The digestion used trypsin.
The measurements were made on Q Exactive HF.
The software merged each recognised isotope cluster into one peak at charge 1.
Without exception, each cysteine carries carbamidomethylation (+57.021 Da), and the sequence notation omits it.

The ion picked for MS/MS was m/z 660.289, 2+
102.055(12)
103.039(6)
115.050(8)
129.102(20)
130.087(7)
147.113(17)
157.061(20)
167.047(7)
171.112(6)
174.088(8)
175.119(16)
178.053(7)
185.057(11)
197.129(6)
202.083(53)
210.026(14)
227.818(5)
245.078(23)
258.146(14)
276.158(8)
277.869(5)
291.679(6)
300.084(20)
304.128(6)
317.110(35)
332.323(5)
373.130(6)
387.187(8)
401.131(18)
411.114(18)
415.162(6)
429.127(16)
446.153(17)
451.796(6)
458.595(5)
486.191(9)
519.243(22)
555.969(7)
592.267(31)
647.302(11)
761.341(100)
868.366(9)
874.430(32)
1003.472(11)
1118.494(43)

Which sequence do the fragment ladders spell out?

With a charge of 2+, the precursor at m/z 660.289 amounts to 1318.563 Da as a neutral molecule.

y series (read from the C-terminus; start 19.018, water plus a proton):
y1 147.113: +128.095 = K
y2 276.158: +129.045 = E
y4 519.243: +243.085 = possibly D + Q, or E + N, or G + W
y5 647.302: +128.059 = Q
y6 761.341: +114.039 = N
y7 874.430: +113.089 = L/I
y8 1003.472: +129.042 = E
y9 1118.494: +115.022 = D
Spacing between the final y ion and MH+: 201.08 = possibly N + S

b series, reading in from the N-terminus, initial value a proton (1.007):
b2 202.083: +201.076 = possibly N + S
b3 317.110: +115.027 = D
b4 446.153: +129.043 = E

Result: {201.076}DELNQ{243.085}EK, incomplete where a mass is shown. Mass does not tell L from I, so L stands for either.

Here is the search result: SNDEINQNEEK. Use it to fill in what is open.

The gap of 201.076 is SN, calculated 201.075.
The gap of 243.085 is NE, calculated 243.086.
Its calculated mass is 1318.564 Da, and the precursor gives 1318.563.

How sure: 99%
Explained peaks: 102.055 = E immonium | 129.102 = y1-H2O+ | 130.087 = y1-NH3+ | 147.113 = y1+ | 174.088 = a2+ | 185.057 = b2-NH3+ | 202.083 = b2+ | 245.078 = internal DE | 258.146 = y2-H2O+ | 276.158 = y2+ | 300.084 = b3-NH3+ | 317.110 = b3+ | 387.187 = y3-H2O+ | 429.127 = b4-NH3+ | 446.153 = b4+ | 519.243 = y4+ | 647.302 = y5+ | 761.341 = y6+ | 874.430 = y7+ | 1003.472 = y8+ | 1118.494 = y9+